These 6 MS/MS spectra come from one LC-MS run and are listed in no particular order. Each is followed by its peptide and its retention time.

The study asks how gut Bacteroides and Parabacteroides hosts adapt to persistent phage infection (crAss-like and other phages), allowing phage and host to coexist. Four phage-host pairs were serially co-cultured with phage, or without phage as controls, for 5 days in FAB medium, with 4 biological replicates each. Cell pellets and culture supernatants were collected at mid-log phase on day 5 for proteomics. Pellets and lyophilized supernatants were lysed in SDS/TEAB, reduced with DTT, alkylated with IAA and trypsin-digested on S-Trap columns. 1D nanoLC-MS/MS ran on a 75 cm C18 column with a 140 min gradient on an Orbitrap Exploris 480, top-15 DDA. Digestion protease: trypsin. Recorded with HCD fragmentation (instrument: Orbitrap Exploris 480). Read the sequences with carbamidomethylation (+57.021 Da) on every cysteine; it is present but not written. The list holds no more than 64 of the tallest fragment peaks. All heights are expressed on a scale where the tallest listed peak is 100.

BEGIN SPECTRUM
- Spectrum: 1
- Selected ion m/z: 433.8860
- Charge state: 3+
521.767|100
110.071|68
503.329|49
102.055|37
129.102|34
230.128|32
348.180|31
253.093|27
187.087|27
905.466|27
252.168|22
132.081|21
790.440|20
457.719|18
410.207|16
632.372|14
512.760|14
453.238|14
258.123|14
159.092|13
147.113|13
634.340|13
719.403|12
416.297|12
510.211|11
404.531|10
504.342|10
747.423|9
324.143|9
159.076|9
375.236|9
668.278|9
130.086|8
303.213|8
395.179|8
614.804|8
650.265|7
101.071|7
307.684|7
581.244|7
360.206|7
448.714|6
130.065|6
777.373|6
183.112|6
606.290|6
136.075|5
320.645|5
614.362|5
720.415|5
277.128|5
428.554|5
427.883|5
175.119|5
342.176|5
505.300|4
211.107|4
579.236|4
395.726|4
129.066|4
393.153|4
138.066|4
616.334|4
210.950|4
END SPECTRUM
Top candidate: AWHDASESIRK - almost certain, 99%
Matched peaks:
imm E: 102.06
imm H: 110.07
y1-H2O: 129.10
y1-NH3: 130.09
y1: 147.11
internal-AS: 159.08
imm W: 159.09
a2: 230.13
y4²⁺: 252.17
internal-HD: 253.09
b2: 258.12
y2: 303.21
y5-H2O²⁺: 307.68
internal-WH: 324.14
y9³⁺: 348.18
y6²⁺: 360.21
b3: 395.18
y7²⁺: 395.73
y10³⁺: 410.21
y3: 416.30
parent-H2O³⁺: 427.88
y8²⁺: 453.24
y4: 503.33
b4: 510.21
y9-H2O²⁺: 512.76
y9²⁺: 521.77
b5: 581.24
y10-NH3²⁺: 606.29
y5-H2O: 614.36
y10²⁺: 614.80
y5: 632.37
b6-H2O: 650.27
b6: 668.28
y6: 719.40
y7: 790.44
y8: 905.47
Eluted at 35.4 min

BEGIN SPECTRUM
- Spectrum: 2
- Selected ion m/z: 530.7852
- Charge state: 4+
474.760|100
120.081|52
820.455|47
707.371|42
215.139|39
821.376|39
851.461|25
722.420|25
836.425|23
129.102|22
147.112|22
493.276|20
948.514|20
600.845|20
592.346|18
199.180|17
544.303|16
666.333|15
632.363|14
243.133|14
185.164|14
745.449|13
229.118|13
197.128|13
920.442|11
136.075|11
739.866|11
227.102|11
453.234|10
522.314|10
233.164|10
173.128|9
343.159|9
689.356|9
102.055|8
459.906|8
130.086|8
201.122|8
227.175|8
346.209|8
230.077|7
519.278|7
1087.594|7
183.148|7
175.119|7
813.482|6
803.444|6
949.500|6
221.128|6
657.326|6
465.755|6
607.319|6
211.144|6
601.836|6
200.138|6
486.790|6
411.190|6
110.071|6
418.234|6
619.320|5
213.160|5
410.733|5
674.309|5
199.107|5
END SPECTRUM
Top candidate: FTRVDSDVIDNLIIKEDK - almost certain, 99%
Matched peaks:
imm E: 102.06
imm F: 120.08
y1-H2O: 129.10
y1-NH3: 130.09
y1: 147.11
a2: 221.13
internal-IDN: 343.16
b7²⁺: 411.19
y8²⁺: 486.79
y4: 519.28
y9²⁺: 544.30
y10²⁺: 600.85
b5: 619.32
y5: 632.36
y6: 745.45
b7: 821.38
b8: 920.44
y9: 1087.59
Eluted at 78.0 min

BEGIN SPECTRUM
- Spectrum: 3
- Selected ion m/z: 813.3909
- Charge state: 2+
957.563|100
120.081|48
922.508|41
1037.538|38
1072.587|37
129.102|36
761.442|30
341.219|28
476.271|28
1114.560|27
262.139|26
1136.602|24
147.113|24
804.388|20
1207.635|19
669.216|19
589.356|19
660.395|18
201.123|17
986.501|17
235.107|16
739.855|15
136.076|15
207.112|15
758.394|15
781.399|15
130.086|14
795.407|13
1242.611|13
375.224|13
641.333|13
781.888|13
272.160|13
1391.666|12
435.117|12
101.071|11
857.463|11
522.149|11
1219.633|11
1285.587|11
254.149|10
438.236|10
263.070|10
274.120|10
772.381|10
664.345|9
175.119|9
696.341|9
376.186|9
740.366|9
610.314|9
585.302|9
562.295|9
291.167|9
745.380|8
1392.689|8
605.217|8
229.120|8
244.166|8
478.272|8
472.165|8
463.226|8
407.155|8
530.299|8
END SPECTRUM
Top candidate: FSGDM[Oxidation]DPVTALTIDK - almost certain, 99%
Matched peaks:
imm F: 120.08
y1-H2O: 129.10
y1-NH3: 130.09
y1: 147.11
internal-VT: 201.12
a2: 207.11
internal-ID: 229.12
b2: 235.11
internal-VTA-H2O: 254.15
y2: 262.14
internal-DM[Oxidation]: 263.07
internal-VTA: 272.16
b3-H2O: 274.12
y3: 375.22
b4: 407.16
internal-GDM[Oxidation]D: 435.12
y4: 476.27
y5: 589.36
b6-CH4SO: 605.22
y11²⁺: 610.31
y6: 660.40
b6: 669.22
y13²⁺: 696.34
y14²⁺: 739.86
y7: 761.44
parent-H2O²⁺: 804.39
y9: 957.56
y10: 1072.59
y11: 1219.63
y13: 1391.67
Eluted at 83.2 min

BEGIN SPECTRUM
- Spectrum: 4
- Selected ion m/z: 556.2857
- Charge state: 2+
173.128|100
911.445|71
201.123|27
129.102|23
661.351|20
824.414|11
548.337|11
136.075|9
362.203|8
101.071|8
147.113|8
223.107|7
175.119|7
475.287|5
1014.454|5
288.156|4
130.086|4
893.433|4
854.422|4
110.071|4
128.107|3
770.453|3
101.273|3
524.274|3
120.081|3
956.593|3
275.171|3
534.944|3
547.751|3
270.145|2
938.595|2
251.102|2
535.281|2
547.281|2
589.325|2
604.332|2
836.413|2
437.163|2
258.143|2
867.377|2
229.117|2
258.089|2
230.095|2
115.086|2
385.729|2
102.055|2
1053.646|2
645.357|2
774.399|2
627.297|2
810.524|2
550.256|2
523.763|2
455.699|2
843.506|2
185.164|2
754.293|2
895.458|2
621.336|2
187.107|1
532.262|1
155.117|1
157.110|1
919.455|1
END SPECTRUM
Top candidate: TVSYGELSQK - almost certain, 99%
Matched peaks:
imm Q: 101.07
imm E: 102.06
y1-H2O: 129.10
y1-NH3: 130.09
imm Y: 136.08
y1: 147.11
a2: 173.13
internal-VS: 187.11
b2: 201.12
internal-SY-CO: 223.11
internal-SY: 251.10
y2-NH3: 258.14
b3-H2O: 270.15
y2: 275.17
b3: 288.16
y3: 362.20
internal-SYGE: 437.16
y4: 475.29
parent-H2O²⁺: 547.28
y5: 604.33
y6: 661.35
y7: 824.41
y8-H2O: 893.43
y8: 911.45
Eluted at 44.6 min

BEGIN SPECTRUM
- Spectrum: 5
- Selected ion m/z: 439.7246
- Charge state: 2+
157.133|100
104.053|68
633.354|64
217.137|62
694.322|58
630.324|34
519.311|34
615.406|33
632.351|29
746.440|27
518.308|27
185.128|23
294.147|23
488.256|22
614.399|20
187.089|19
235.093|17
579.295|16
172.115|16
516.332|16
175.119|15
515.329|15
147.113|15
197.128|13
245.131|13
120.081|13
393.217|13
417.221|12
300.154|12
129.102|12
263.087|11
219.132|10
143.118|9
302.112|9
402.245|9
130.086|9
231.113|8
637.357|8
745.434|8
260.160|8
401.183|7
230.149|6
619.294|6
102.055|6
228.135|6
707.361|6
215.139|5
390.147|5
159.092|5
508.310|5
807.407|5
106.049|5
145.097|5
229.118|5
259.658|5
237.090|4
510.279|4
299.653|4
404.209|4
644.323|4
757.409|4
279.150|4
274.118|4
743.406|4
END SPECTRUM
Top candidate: ALDWVM[Oxidation]K - almost certain, 99%
Matched peaks:
imm M: 104.05
y1-H2O: 129.10
y1-NH3: 130.09
y1: 147.11
a2: 157.13
imm W: 159.09
b2: 185.13
y2-CH4SO: 230.15
y2: 294.15
b3: 300.15
y3: 393.22
internal-DWV: 401.18
y6²⁺: 404.21
y4: 579.30
y5-CH4SO: 630.32
y5: 694.32
y6-CH4SO: 743.41
y6: 807.41
Eluted at 59.8 min

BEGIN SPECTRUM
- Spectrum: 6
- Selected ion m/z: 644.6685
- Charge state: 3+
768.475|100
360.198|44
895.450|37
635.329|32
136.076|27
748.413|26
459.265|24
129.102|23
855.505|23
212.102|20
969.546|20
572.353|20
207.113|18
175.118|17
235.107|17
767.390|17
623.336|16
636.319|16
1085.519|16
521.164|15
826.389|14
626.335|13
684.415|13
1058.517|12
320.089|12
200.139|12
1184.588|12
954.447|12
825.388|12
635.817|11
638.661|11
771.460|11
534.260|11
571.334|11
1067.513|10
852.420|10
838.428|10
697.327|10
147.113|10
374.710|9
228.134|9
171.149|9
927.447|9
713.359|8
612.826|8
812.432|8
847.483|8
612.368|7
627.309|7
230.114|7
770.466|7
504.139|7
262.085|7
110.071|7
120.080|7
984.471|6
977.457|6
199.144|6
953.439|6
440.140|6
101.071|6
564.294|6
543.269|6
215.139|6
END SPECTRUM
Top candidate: VNDREVVDGTVIAM[Oxidation]NKR - almost certain, 99%
Matched peaks:
y1: 175.12
y6²⁺: 374.71
b10-H2O²⁺: 534.26
b10²⁺: 543.27
y4: 564.29
y5-CH4SO: 571.33
parent-CH4SO³⁺: 623.34
y5: 635.33
parent-H2O³⁺: 638.66
y6-CH4SO: 684.42
b6: 713.36
y6: 748.41
b7: 812.43
y7: 847.48
b8: 927.45
b9: 984.47
b10-H2O: 1067.51
b10: 1085.52
b11: 1184.59
Likely co-fragmented peptide: GDM[Oxidation]NSPVLVGGAR, charge 2, m/z 644.82; its peaks: b3 320.09, y4 360.20, y5 459.27, b5 521.16, y6 572.35, y8 768.48, y9 855.51, y10 969.55
Eluted at 49.6 min